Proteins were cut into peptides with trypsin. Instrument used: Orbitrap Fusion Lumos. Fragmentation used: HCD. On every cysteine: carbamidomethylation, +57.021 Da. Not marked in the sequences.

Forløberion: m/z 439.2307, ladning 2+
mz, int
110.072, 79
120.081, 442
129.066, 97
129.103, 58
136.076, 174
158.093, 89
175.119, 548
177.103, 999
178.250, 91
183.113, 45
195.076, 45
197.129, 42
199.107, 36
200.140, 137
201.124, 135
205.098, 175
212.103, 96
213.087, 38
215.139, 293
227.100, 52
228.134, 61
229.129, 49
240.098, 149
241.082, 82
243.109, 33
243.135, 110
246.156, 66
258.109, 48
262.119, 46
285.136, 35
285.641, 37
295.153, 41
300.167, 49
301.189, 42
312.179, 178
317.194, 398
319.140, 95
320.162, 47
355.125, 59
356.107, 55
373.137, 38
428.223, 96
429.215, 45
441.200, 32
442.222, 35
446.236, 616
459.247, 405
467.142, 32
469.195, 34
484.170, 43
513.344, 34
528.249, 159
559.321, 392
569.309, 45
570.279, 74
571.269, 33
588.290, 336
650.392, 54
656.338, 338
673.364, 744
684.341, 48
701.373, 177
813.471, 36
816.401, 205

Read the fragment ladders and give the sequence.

The precursor's neutral mass is 876.447 Da, given m/z 439.2307 and charge 2+.

y ions read from the C-terminal end; the starting point is water plus a proton (19.018):
y1 175.119: +156.101 = R
y2 246.156: +71.037 = A
y3 317.194: +71.038 = A
y4 446.236: +129.042 = E
y5 559.321: +113.085 = L/I
y6 673.364: +114.043 = N
What is left from the last y ion to MH+: 204.09 = possibly F + G (order not shown)

Here is the b series, read from the N-terminus and starting from a proton (1.007):
b2 205.098: +204.091 = possibly F + G (order not shown)
b3 319.140: +114.042 = N

These steps get as far as (204.091 Da)NLEAAR, leaving the gaps open. I and L are not distinguished.

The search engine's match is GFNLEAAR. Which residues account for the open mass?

204.091: GF, 204.090 by calculation
Peptide mass: 876.445 Da (calculated).

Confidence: confident
Annotation: {"177.103": "a2", "673.364": "y6", "446.236": "y4", "175.119": "y1", "120.081": "imm(F)", "317.194": "y3", "559.321": "y5", "656.338": "y6-NH3", "205.098": "b2", "200.140": "internal NL-CO", "428.223": "y4-H2O", "319.140": "b3", "158.093": "y1-NH3", "246.156": "y2", "228.134": "internal NL", "300.167": "y3-NH3", "229.129": "y2-NH3", "262.119": "internal FN"}
Apparently also in the isolation window: LEQEDLEFHR/3 at m/z 439.21, with b2 243.135, y2 312.179, y3 459.247, y4 588.290, y5 701.373, y6 816.401